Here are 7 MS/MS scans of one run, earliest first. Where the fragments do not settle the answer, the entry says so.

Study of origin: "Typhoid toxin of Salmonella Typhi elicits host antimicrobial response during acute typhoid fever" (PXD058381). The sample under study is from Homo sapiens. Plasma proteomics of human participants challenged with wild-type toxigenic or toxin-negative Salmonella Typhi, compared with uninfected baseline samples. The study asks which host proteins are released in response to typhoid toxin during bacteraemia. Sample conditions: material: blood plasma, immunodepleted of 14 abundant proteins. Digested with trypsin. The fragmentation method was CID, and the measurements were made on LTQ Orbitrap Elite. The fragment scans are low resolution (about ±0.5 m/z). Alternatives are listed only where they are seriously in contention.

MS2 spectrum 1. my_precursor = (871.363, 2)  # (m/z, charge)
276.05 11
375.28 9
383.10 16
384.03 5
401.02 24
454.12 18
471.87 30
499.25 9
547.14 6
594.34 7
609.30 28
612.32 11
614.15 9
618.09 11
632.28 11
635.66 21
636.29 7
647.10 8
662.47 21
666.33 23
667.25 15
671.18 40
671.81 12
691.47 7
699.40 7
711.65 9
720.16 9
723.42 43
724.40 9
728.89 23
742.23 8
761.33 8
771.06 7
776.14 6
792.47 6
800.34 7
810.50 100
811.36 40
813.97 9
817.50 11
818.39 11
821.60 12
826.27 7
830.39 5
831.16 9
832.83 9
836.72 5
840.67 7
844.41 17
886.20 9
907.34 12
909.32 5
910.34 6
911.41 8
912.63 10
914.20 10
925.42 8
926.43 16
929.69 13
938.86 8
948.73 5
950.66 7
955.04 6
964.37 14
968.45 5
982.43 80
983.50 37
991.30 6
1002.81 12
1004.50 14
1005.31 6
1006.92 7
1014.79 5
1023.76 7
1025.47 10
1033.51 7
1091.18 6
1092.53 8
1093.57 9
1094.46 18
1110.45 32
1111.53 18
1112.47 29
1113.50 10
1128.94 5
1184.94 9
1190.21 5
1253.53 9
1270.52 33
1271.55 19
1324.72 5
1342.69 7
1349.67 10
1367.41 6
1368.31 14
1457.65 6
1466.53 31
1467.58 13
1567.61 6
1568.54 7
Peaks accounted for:
276.05 y2
375.28 y3
609.30 y5
666.33 y6
723.42 y7
810.50 y8
925.42 y9
982.43 y10
1110.45 y11
1270.52 y12
635.66 y12++
671.18 y13++
728.89 y14++
401.02 b3
632.28 b5
1367.41 b13
1466.53 b14
792.47 y8-H2O
1253.53 y12-NH3
1568.54 y15-NH3
383.10 b3-H2O
454.12 b4-H2O
614.15 b5-H2O
742.23 b6-H2O
800.34 b7-NH3
914.20 b8-H2O
991.30 a9
724.40 y7 isotope
811.36 y8 isotope
983.50 y10 isotope
1111.53 y11 isotope
1271.55 y12 isotope
1467.58 b14 isotope
Assignment: (+27.99)-QEDAC(+57.02)QGDSGGPHVTR (highly likely, 85%)
Chemical formula: C67H104N24O29S
Calculated mass: 1740.7122 Da
Intensity explained: 54%

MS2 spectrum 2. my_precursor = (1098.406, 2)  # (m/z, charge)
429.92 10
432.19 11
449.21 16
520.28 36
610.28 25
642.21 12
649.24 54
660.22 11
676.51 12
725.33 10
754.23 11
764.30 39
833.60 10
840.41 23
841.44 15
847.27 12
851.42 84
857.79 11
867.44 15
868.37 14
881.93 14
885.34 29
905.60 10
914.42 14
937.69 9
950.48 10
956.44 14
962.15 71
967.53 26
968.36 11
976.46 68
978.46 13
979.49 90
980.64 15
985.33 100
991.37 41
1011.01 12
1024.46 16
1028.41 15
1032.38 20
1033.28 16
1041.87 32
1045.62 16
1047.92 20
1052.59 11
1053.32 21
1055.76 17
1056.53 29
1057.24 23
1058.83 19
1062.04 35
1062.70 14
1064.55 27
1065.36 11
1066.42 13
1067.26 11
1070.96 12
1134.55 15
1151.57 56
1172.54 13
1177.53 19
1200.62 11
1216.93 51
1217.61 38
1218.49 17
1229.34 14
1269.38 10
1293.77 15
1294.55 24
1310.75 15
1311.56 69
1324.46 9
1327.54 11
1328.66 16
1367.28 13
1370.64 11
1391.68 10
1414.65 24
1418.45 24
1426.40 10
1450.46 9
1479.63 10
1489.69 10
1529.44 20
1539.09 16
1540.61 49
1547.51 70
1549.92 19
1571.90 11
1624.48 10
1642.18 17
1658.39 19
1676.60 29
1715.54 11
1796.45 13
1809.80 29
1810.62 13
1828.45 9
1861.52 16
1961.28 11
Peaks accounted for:
449.21 y3
520.28 y4
649.24 y5
764.30 y6
851.42 y7
979.49 y8
1151.57 y10
1311.56 y11
1426.40 y12
1540.61 y13
1809.80 y16
905.60 y16++
985.33 y17++
1041.87 y18++
885.34 b8
1045.62 b9
1217.61 b11
1547.51 b14
1676.60 b15
1861.52 b17
432.19 y3-NH3
867.44 b8-H2O
1028.41 b9-NH3
1327.54 b12-H2O
1414.65 b13-H2O
980.64 y8 isotope
1218.49 b11 isotope
1810.62 y16 isotope
Assignment: LLC(+57.02)N(-17.03)GDNDC(+57.02)GDQSDEANC(+57.02)R (more likely than not, 65%) / LLC(+57.02)NGDN(-17.03)DC(+57.02)GDQSDEANC(+57.02)R (less likely, 5%)
Positional isomers that this scan does not fully resolve.

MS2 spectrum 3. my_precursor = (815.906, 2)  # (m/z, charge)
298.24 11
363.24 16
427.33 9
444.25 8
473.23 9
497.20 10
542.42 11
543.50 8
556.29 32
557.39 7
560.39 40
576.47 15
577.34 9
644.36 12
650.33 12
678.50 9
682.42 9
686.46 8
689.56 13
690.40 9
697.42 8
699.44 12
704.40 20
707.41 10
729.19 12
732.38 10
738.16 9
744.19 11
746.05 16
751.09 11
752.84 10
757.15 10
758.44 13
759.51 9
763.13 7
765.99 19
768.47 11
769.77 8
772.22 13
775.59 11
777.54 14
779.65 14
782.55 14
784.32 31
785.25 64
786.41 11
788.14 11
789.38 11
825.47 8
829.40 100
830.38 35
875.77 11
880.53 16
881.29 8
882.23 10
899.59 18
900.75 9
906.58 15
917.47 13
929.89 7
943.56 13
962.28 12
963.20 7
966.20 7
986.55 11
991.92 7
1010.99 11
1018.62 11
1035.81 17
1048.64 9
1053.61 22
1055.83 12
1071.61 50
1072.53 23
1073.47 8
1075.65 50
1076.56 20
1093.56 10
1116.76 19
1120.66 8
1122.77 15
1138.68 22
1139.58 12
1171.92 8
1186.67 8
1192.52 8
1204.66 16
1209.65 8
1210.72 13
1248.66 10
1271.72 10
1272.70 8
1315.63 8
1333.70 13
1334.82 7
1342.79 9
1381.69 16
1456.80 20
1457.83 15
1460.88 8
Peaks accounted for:
560.39 y5
689.56 y6
917.47 y8
1018.62 y9
1075.65 y10
1204.66 y11
1333.70 y12
298.24 b2
427.33 b3
556.29 b4
829.40 b7
1071.61 b9
1271.72 b11
1342.79 b12
1456.80 b13
444.25 y4-NH3
542.42 y5-H2O
1186.67 y11-H2O
697.42 b6-NH3
1053.61 b9-H2O
686.46 a6
557.39 b4 isotope
830.38 b7 isotope
1072.53 b9 isotope
1076.56 y10 isotope
1272.70 b11 isotope
1334.82 y12 isotope
1457.83 b13 isotope
Assignment: (+27.99)-IREEGTDLEVTANR (highly likely, 85%)
Chemical formula: C66H111N21O27
Calculated mass: 1629.7958 Da
Intensity explained: 39%

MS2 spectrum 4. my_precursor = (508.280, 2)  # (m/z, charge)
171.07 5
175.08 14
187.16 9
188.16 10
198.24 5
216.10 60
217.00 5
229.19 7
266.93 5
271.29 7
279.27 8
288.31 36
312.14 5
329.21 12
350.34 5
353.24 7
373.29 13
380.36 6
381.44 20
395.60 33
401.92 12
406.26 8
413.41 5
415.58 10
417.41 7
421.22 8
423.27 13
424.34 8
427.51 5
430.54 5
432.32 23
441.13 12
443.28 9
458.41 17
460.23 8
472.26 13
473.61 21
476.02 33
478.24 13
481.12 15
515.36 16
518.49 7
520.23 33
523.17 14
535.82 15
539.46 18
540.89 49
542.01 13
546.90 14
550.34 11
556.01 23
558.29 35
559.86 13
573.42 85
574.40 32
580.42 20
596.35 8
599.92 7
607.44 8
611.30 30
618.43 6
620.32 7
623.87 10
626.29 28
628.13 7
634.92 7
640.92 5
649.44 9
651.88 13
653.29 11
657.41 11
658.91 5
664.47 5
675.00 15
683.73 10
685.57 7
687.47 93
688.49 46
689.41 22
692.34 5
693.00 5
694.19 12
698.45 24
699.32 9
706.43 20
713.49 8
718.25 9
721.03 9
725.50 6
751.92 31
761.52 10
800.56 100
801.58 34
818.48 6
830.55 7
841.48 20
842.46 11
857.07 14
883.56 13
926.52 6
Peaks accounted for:
175.08 y1
288.31 y2
458.41 y4
573.42 y5
687.47 y6
800.56 y7
216.10 b2
329.21 b3
443.28 b4
558.29 b5
841.48 b8
271.29 y2-NH3
198.24 b2-H2O
312.14 b3-NH3
188.16 a2
574.40 y5 isotope
688.49 y6 isotope
801.58 y7 isotope
842.46 b8 isotope
Assignment: TNINDGLLR (almost certain, 99%)
Chemical formula: C42H74N14O15
Calculated mass: 1014.5458 Da
Intensity explained: 38%
Peptide ends: one end was not made by the enzyme

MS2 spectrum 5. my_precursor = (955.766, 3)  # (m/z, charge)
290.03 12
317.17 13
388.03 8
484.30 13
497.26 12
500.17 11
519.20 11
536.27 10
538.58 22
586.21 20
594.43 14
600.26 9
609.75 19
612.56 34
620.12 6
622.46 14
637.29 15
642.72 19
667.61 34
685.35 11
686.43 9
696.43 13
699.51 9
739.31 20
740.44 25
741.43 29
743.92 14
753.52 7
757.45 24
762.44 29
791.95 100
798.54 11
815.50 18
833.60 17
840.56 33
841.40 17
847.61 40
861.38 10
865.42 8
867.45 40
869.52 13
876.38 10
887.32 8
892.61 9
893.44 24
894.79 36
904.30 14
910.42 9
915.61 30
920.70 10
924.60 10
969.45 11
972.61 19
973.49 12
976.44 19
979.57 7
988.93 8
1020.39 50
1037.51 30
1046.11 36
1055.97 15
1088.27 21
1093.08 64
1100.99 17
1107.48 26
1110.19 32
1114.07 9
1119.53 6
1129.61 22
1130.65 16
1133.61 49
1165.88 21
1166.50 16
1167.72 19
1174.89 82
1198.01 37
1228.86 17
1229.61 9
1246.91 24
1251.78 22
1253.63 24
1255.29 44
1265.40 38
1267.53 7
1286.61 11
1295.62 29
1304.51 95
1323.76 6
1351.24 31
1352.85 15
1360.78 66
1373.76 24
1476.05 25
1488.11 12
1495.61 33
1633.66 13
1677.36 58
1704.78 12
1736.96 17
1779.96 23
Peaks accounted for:
484.30 y4
612.56 y5
740.44 y6
1286.61 y11
1373.76 y12
620.12 y16+++
972.61 y17++
1046.11 y18++
1174.89 y20++
1255.29 y21++
1304.51 y22++
388.03 b6++
1265.40 b10
847.61 b14++
876.38 b15++
594.43 y5-H2O
500.17 b4-NH3
904.30 b7-H2O
1119.53 b9-H2O
867.45 b15-H2O++
1351.24 b23-H2O++
Assignment: QEVC(+57.02)EEFSQQLNSN(+0.98)GC(+57.02)ITQQVHTK (highly likely, 95%)
Chemical formula: C117H185N35O45S2
Calculated mass: 2864.2705 Da
Intensity explained: 27%

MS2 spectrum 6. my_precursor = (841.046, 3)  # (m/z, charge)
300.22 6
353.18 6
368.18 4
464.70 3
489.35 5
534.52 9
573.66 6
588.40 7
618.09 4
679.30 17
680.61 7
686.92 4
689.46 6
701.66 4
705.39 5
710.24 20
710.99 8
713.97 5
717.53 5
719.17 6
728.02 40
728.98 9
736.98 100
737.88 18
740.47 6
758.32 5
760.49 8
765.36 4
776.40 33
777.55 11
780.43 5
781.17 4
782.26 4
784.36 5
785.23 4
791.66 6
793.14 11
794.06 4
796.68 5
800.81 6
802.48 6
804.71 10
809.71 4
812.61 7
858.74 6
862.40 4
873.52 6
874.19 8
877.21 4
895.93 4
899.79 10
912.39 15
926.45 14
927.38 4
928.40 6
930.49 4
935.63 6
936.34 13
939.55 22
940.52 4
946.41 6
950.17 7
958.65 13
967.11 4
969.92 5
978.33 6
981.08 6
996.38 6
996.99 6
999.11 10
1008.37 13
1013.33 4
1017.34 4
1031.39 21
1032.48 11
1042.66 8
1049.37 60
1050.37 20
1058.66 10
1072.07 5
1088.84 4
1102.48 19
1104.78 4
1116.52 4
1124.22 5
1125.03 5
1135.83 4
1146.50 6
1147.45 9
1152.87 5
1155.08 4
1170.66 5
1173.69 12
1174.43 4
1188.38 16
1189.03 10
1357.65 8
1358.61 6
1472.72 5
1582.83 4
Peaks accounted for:
489.35 y4
588.40 y5
689.46 y6
939.55 y8
1102.48 y9
1173.69 y10
1472.72 y12
736.98 y12++
1189.03 y21++
705.39 b8
936.34 b10
1049.37 b11
1146.50 b12
710.24 b14++
1582.83 b15
1188.38 b22++
1357.65 y11-H2O
679.30 y11-H2O++
728.02 y12-H2O++
1031.39 b11-H2O
958.65 b18-H2O++
776.40 y7 or b9
940.52 y8 isotope
1032.48 b11-H2O isotope
1050.37 b11 isotope
1358.61 y11-H2O isotope
Assignment: SGAGTEDSAC(+57.02)IPW(+15.99)AYYSTVDQVK (more likely than not, 70%)

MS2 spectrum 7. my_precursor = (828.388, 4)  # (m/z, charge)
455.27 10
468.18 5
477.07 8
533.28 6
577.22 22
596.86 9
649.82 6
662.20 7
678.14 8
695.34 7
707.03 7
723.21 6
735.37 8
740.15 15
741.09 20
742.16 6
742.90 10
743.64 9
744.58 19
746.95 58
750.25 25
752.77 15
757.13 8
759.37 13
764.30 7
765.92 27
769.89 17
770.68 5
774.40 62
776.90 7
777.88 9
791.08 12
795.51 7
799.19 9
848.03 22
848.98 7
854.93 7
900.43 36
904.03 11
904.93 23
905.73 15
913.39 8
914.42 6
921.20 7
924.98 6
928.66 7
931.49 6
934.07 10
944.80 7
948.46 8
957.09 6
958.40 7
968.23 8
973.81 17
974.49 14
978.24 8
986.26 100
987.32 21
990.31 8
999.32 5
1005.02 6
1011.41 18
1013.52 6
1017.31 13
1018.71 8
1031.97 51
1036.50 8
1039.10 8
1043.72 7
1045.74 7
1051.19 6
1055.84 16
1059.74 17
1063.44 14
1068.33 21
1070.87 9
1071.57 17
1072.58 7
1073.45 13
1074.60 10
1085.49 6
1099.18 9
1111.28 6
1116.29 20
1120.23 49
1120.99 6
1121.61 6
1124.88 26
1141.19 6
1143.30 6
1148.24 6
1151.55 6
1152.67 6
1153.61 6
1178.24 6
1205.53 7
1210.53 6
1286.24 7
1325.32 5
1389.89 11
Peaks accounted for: no assignments
Assignment: none found